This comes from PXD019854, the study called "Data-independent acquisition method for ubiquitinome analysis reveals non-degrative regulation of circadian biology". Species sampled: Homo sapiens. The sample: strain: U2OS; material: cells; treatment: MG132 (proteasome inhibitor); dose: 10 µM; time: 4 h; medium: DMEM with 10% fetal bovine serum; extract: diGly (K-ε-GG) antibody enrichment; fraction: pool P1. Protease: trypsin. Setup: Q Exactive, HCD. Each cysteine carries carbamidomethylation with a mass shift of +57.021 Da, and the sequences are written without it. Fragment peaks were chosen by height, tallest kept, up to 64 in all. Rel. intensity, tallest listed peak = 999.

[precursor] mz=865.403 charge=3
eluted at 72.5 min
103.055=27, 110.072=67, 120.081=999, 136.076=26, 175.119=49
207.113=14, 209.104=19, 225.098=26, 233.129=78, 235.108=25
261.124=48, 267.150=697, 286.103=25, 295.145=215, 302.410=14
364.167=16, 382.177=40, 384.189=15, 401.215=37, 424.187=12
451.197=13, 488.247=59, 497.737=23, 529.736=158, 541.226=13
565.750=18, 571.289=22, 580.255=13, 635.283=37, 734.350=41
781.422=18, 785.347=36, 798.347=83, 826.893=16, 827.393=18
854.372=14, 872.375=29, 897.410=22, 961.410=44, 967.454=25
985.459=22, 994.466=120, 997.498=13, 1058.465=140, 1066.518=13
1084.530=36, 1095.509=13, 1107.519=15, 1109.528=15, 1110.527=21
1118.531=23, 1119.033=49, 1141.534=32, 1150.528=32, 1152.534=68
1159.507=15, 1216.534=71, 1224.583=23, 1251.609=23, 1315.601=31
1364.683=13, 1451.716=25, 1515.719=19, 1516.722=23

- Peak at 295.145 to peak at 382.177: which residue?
  The step is 87.032; serine (S) has residue mass 87.032 and matches it.

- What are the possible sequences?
  FFSSETTAAHSLVGTPYYM[+15.9949]SPER (prob. 0.99)

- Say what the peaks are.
  H immonium 110.072
F immonium 120.081
Y immonium 136.076
y1 175.119
internal-FS-CO 207.113
internal-AH 209.104
internal-HS 225.098
internal-PY-CO 233.129
internal-FS 235.108
internal-PY 261.124
a2 267.150
b2 295.145
b3-H2O 364.167
b3 382.177
y3-NH3 384.189
y3 401.215
internal-PYY 424.187
b4-H2O 451.197
y4 488.247
y8-CH4SO 2+ 497.737
y8 2+ 529.736
y9 2+ 580.255
y5 635.283
y6-CH4SO 734.350
y6 798.347
y14 2+ 826.893
y14 2+ 13C 827.393
y7-CH4SO 897.410
y7 961.410
y8-CH4SO 994.466
y8 1058.465
y9-CH4SO 1095.509
y21-CH4SO 2+ 1118.531
y21-CH4SO 2+ 13C 1119.033
y21-H2O 2+ 1141.534
y21 2+ 1150.528
y10-CH4SO 1152.534
y9 1159.507
y10 1216.534
y11-CH4SO 1251.609
y11 1315.601
y12-CH4SO 1364.683
y13-CH4SO 1451.716
y13 1515.719
y13 13C 1516.722

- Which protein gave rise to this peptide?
  Serine/threonine-protein kinase Nek6 (NEK6, Q9HC98), residues 196 to 218.